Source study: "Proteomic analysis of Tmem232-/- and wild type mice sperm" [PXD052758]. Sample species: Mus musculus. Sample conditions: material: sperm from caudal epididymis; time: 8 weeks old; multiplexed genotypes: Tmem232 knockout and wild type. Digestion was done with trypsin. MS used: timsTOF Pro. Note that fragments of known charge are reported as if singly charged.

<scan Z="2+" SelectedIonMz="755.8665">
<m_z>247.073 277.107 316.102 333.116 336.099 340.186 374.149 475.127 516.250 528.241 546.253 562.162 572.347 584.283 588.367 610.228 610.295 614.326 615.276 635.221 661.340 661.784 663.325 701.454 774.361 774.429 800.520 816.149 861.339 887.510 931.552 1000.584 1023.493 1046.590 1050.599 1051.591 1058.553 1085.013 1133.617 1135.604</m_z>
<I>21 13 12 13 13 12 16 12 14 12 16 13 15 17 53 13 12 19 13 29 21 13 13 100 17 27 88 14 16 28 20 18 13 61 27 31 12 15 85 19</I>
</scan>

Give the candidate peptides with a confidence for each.
1. MDMSN[Deamidated]MVLSLIQK (prob. 99%)

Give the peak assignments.
247.073 [b(2)], 562.162 [b(5)-H2O], 588.367 [y(5)], 701.454 [y(6)], 800.520 [y(7)], 931.552 [y(8)], 1046.590 [y(9)], 1133.617 [y(10)]